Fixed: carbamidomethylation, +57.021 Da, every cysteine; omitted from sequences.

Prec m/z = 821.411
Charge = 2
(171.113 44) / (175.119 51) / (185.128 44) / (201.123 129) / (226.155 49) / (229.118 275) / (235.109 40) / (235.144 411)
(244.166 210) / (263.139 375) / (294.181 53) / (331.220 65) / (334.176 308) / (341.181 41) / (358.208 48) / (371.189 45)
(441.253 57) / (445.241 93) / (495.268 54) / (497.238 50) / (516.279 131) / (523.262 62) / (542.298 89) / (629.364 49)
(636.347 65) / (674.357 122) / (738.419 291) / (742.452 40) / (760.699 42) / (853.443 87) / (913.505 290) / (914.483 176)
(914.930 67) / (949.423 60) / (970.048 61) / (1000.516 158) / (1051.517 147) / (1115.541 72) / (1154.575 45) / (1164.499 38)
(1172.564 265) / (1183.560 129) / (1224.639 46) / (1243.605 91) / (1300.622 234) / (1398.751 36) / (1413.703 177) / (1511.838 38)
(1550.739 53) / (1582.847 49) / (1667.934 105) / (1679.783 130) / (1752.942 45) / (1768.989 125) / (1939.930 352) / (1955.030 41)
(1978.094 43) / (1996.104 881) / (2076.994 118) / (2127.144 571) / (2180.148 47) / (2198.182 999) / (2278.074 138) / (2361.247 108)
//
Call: VELGAGDFDPVTFFK (confidence 0.99)
Modified residues: none
Molecular formula: C78H112N16O23
Theoretical neutral mass: 1640.8086 Da
Cleavages seen: 11 of 14
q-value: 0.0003
Protein match: Uncharacterized protein (NEMVEDRAFT_v1g243524, A7S8A1)
Taxon: Nematostella vectensis
Observed mass: 1640.807 Da
Fragment ions:
201.123: a2
229.118: b2
294.181: y2
441.253: y3
542.298: y4
738.419: y6
853.443: y7
1000.516: y8
1115.541: y9
1172.564: y10
1183.560: b12-H2O
1243.605: y11
1300.622: y12
1413.703: y13

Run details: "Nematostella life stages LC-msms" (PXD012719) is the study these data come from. Organism: Nematostella vectensis. The sample was digested using trypsin. Instrument of acquisition: Q Exactive. These are deconvoluted peaks, so an ion of higher charge, the precursor included, can appear at its 1+ m/z.